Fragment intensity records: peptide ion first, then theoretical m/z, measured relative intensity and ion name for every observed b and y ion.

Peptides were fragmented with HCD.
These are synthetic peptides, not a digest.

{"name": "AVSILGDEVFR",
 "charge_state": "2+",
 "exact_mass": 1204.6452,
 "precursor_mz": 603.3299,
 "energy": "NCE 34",
 "mz_array": [722.3468,835.4308,1035.5470,171.1128,258.1448,550.2984,948.5149,175.1190,665.3253,421.2558,371.2289,322.1874,418.2191],
 "intensity_array": [100.00,83.01,49.00,31.01,29.00,28.00,12.00,11.00,10.00,8.00,7.00,5.00,3.00],
 "annotation": ["y6","y7","y9","b2","b3","y4","y8","y1","y5","y3","b4","y2","y7++"]}

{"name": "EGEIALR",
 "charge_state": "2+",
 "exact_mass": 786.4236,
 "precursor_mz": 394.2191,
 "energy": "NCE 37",
 "mz_array": [359.2401,175.1190,472.3242,288.2030,187.0713,658.3882,601.3668,316.1139],
 "intensity_array": [100.00,56.98,35.01,30.00,9.00,8.00,6.00,1.00],
 "annotation": ["y3","y1","y4","y2","b2","y6","y5","b3"]}

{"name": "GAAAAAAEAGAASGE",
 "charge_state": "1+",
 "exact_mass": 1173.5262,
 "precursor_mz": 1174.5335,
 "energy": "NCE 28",
 "mz_array": [613.2940,812.3897,741.3526,684.3311,413.2143,484.2514,342.1772,883.4268,562.2467,691.2893,271.1401,970.4589,762.3264,491.2096,363.1510,833.3635,200.1030,292.1139,434.1881,904.4007,975.4378,1027.4803,148.0604],
 "intensity_array": [100.00,77.00,74.02,66.02,60.01,50.98,34.01,34.01,24.00,17.00,16.00,14.00,13.00,9.00,6.00,6.00,5.00,4.00,3.00,3.00,2.00,2.00,1.00],
 "annotation": ["b8","b11","b10","b9","b6","b7","b5","b12","y7","y8","b4","b13","y9","y6","y4","y10","b3","y3","y5","y11","y12","b14","y1"]}